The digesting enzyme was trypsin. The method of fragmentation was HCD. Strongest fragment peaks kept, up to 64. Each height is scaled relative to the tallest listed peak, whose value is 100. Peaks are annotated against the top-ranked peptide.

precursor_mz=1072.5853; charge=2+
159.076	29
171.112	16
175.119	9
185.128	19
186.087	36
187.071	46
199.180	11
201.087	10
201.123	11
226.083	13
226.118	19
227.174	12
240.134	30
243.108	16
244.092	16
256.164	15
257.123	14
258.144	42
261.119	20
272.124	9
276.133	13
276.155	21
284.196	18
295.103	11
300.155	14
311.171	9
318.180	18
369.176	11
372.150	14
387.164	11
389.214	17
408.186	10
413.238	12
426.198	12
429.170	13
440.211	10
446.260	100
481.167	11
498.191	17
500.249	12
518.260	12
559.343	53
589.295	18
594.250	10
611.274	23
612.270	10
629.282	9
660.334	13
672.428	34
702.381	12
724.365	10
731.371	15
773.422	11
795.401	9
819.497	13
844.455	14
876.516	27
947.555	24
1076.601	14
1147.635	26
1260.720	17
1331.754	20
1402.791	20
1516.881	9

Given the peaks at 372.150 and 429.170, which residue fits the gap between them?
gap=57.020; residue=glycine (G); residue mass=57.021

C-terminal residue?
That is lysine (K).

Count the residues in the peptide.
A total of 22 residues.

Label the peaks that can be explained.
ion	m/z
y2+	276.16
y4+	446.26
y5+	559.34
y6+	672.43
y7+	819.50
y8+	876.52
y9+	947.56
y10+	1076.60
y11+	1147.64
y12+	1260.72
y13+	1331.75
y14+	1402.79
b2+	187.07
b3+	244.09
b4+	372.15
b5+	429.17
b7+	629.28
y2-H2O+	258.14
b3-H2O+	226.08
b6-H2O+	498.19
b7-H2O+	611.27
b8-H2O+	724.37
b9-H2O+	795.40
a2+	159.08
internal IG	171.11
internal LA	185.13
internal GQ	186.09
internal LL-CO	199.18
internal AE	201.09
internal SL	201.12
internal LL	227.17
internal GQG	243.11
internal LAA	256.16
internal AGQ	257.12
internal AEA	272.12
internal AGF	276.13
internal LIG	284.20
internal GLE	300.16
internal GFL	318.18
internal AGFL	389.21
internal IGLE	413.24

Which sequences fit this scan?
DAGQGSLLAALAEAGFLIGLEK - 99%

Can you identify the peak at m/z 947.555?
The identity of the m/z 947.555 peak is y9+: the last 9 residues (AGFLIGLEK), charge 1+.